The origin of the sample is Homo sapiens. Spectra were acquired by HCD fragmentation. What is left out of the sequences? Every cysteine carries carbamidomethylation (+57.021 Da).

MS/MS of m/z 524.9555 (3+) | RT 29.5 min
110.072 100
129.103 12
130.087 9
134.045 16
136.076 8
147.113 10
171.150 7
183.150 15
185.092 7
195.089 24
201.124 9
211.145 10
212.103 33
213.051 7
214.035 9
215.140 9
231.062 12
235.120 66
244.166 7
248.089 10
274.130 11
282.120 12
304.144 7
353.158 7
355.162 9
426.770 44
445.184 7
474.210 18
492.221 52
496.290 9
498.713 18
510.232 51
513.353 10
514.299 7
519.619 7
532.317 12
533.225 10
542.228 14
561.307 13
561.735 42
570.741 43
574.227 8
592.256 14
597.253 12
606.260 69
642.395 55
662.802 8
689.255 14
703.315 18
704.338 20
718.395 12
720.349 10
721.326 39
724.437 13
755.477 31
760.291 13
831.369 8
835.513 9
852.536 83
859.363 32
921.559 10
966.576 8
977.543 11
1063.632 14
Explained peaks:
m/z 147.113: y1 +K
m/z 513.353: y4 +RPI
m/z 642.395: y5 +E
m/z 755.477: y6 +L
m/z 852.536: y7 +P
m/z 426.770: y7^2
m/z 966.576: y8 +N
m/z 1063.632: y9 +P
m/z 532.317: y9^2
m/z 718.395: y13^2
m/z 235.120: b2 +HP
m/z 510.232: b5 +SST
m/z 304.144: b6^2 +P
m/z 721.326: b7 +N
m/z 129.103: y1-18
m/z 130.087: y1-17
m/z 835.513: y7-17
m/z 492.221: b5-18
m/z 703.315: b7-18
m/z 183.150: int(PL-28)
m/z 185.092: int(PS)
m/z 211.145: int(PL)
m/z 212.103: int(PN)
m/z 496.290: int(PLER)
m/z 110.072: immonium H
Best match: HPSSTPNPLERPIK (99%)
Modifications: none
Chemical formula: C69H113N21O21
Calculated mass: 1571.8420 Da
Backbone bonds with an ion: 9 of 13